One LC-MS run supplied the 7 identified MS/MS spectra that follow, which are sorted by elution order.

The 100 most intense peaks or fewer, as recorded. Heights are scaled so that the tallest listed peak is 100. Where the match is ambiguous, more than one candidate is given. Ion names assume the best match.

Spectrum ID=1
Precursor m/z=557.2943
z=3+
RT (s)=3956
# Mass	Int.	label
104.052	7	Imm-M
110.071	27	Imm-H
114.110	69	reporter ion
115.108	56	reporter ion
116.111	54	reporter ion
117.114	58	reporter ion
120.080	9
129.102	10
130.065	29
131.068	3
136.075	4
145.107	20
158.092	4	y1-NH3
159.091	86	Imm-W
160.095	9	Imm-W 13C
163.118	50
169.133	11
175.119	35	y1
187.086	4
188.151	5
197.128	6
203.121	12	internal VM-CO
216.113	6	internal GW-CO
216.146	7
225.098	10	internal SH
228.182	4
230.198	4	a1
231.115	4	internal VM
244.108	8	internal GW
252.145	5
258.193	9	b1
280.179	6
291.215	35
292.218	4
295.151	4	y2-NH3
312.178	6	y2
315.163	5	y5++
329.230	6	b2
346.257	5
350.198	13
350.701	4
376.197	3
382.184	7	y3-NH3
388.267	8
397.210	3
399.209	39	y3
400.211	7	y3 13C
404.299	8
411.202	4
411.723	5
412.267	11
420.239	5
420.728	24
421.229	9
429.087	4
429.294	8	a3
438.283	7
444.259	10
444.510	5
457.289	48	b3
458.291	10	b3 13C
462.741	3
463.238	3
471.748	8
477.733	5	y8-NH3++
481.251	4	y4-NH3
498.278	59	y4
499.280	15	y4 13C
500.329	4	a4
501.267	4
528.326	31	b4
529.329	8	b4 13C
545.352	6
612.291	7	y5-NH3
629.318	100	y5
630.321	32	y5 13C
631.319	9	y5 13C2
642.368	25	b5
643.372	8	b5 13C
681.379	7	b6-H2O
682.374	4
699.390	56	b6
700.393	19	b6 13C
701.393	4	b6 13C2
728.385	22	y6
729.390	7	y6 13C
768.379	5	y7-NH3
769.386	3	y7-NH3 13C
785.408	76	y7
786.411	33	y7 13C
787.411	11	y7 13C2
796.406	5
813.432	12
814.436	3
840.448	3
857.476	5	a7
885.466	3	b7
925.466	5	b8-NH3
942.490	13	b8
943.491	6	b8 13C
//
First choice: (itraq4)-LAQANGWGVMVSHR [confident]
Monoisotopic mass: 1668.8640 Da; Precursor error: -1.8 ppm; Bond coverage: 13 of 13; Source protein: Alpha-enolase (ENO1, P06733); Stretches of unproven order: none

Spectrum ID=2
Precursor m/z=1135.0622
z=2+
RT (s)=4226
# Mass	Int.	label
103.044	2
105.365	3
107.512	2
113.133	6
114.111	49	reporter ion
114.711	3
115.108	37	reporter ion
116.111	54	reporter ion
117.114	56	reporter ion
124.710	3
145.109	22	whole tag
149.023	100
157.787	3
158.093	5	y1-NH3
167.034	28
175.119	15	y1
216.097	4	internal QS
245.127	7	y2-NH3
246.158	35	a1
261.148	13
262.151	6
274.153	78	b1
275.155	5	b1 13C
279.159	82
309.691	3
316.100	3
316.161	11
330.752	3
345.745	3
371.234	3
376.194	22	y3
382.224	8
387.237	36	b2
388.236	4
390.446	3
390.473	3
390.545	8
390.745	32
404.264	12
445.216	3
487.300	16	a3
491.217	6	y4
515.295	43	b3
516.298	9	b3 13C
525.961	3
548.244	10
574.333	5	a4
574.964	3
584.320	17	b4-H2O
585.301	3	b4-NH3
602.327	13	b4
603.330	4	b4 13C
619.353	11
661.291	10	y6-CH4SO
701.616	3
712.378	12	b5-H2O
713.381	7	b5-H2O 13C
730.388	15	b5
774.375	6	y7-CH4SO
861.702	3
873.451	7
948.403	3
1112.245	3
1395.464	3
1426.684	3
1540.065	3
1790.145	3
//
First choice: (itraq4)-ELQSQISDTSVVLSM(ox)DNSR [probable]
Monoisotopic mass: 2268.1025 Da; Precursor error: +3.2 ppm; Bond coverage: 8 of 18; Stretches of unproven order: I6-M15, N17-S18

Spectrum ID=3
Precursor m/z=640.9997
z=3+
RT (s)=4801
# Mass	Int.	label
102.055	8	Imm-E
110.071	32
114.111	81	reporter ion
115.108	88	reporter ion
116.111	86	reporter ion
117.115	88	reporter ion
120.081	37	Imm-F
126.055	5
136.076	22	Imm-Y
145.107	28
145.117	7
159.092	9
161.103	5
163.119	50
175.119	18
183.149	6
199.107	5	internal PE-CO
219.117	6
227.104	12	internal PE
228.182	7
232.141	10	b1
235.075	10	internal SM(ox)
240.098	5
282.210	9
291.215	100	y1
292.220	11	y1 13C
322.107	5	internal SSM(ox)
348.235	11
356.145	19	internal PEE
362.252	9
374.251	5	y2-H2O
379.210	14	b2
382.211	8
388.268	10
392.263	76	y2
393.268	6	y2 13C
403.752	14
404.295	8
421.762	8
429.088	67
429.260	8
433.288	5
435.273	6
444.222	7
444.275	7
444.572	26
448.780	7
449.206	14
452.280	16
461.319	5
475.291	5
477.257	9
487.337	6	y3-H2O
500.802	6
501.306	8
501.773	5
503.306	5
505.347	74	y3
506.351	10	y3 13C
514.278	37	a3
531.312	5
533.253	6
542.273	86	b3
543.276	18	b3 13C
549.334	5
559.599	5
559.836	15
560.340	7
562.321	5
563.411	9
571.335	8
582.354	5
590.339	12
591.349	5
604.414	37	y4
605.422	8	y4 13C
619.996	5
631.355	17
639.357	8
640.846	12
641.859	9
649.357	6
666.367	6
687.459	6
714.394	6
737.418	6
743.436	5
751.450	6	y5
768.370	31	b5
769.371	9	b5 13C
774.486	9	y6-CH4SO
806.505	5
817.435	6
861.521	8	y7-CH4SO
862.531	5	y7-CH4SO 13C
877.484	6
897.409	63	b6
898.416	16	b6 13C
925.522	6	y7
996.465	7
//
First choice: (itraq4)-SFYPEEVSSM(ox)VLTK(itraq4) [confident]
Monoisotopic mass: 1919.9794 Da; Precursor error: -1.1 ppm; Bond coverage: 11 of 13; Source protein: Heat shock cognate 71 kDa protein (HSPA8, P11142); Stretches of unproven order: P4-E5

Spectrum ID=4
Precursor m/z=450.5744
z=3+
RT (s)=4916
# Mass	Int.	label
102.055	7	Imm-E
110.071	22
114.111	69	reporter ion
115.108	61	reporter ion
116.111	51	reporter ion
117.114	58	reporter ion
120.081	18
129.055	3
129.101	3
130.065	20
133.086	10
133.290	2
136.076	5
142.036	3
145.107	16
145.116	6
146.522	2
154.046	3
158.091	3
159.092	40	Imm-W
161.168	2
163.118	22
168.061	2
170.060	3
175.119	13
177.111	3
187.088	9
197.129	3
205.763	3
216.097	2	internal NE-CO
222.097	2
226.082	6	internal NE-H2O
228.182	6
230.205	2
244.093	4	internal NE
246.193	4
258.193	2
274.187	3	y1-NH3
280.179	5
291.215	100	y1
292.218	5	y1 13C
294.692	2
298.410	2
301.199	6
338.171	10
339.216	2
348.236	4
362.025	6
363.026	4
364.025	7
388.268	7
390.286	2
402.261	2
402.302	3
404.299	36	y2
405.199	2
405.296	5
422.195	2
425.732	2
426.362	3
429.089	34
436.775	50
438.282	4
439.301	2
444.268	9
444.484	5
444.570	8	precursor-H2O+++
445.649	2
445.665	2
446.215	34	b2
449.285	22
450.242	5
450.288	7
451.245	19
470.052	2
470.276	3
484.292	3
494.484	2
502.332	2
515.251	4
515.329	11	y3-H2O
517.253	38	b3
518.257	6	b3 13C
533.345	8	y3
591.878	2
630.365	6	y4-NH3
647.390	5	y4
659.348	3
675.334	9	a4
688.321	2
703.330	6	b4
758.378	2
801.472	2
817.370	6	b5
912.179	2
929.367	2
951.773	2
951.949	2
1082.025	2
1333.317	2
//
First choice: (itraq4)-WDAWNELK(itraq4) [confident]
Monoisotopic mass: 1348.7019 Da; Precursor error: -0.4 ppm; Bond coverage: 6 of 7; Source protein: Acyl-CoA-binding protein (DBI, P07108); Stretches of unproven order: W1-D2

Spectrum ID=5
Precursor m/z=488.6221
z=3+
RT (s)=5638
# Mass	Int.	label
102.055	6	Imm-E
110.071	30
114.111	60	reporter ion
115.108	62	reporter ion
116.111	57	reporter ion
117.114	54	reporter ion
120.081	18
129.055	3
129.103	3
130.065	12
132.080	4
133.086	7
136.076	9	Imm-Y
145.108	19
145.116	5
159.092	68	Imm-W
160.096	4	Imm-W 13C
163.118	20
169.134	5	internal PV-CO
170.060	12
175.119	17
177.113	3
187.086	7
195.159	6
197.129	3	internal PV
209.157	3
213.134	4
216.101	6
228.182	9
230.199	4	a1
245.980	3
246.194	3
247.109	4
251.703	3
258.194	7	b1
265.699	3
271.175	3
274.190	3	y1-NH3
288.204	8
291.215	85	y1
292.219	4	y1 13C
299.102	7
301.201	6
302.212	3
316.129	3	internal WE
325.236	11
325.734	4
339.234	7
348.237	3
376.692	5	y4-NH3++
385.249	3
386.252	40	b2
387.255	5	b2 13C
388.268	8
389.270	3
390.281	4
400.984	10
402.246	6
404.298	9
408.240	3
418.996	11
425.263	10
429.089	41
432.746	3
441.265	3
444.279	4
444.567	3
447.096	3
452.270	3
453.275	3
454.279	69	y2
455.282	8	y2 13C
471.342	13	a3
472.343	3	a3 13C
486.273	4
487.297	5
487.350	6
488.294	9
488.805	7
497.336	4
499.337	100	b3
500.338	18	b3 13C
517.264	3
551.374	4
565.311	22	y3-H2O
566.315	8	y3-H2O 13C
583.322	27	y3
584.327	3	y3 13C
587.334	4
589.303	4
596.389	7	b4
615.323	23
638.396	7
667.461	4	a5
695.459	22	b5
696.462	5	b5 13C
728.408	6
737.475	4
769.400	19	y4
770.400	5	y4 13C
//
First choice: (itraq4)-LQLPVWEYK(itraq4) [confident]
Monoisotopic mass: 1462.8428 Da; Precursor error: +1.2 ppm; Bond coverage: 8 of 8; Source protein: ATP-dependent RNA helicase DHX15 (DHX15, O43143); Stretches of unproven order: none

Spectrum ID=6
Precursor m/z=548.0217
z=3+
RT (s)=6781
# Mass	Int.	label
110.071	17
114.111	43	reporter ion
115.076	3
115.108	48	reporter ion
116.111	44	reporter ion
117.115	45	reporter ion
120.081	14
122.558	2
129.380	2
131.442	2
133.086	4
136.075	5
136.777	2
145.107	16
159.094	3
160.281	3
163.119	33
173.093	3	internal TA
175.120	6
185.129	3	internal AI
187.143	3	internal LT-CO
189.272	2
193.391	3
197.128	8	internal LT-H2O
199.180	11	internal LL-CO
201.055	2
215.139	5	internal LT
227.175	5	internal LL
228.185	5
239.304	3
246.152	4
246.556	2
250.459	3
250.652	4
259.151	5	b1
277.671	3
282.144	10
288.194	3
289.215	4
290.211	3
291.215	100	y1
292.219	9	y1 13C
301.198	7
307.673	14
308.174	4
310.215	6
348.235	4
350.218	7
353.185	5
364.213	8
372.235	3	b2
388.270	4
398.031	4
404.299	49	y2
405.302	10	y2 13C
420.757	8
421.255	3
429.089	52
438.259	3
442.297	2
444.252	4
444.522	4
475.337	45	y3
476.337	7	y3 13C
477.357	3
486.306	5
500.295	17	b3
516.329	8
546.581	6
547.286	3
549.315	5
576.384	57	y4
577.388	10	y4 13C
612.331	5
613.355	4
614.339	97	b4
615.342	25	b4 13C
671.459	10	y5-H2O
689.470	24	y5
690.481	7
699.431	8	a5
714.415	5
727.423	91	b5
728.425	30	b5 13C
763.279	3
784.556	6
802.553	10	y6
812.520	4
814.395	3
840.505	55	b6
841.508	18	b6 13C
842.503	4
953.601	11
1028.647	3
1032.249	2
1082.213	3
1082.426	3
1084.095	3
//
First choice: (itraq4)-NLQNLLILTAIK(itraq4) [confident]
Monoisotopic mass: 1641.0433 Da; Precursor error: +0.0 ppm; Bond coverage: 11 of 11; Stretches of unproven order: none

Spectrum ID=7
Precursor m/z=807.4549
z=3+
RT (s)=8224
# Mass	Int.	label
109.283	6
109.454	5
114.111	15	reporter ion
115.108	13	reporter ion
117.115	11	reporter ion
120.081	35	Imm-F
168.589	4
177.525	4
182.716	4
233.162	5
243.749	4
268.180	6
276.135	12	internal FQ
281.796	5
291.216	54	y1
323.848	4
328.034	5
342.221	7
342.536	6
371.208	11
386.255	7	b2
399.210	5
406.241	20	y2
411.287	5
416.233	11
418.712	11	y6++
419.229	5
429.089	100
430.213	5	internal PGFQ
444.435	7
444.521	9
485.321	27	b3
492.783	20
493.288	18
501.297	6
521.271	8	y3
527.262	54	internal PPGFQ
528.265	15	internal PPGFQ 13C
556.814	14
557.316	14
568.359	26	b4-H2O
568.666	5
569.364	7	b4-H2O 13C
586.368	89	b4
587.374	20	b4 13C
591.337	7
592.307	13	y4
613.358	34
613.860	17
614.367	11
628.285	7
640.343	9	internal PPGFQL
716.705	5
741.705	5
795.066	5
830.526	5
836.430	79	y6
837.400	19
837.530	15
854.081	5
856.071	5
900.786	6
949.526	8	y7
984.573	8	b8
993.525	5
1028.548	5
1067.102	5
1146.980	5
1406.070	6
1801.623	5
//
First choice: (itraq4)-IQVTPPGFQLVFLPFADDK(itraq4) [confident]
Monoisotopic mass: 2419.3395 Da; Precursor error: +1.4 ppm; Bond coverage: 10 of 18; Source protein: X-ray repair cross-complementing protein 6 (XRCC6, P12956); Stretches of unproven order: I1-Q2, P5-F8, Q9-F12, P14-F15

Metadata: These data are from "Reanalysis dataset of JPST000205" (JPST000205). The sample was sourced from Homo sapiens. iTRAQ 4-plex labelled peptides from HCT116 clones, SCX fractionation, reversed-phase LC-MS/MS on LTQ Orbitrap Velos with HCD (and CID) fragmentation. Recorded for this sample: strain: HCT116; material: cells; health: colorectal cancer; itraq mix: metastatic clone (116, 117) vs non-metastatic parent clone (114, 115). Enzyme used for proteolysis: trypsin. The spectra were recorded on LTQ Orbitrap Velos.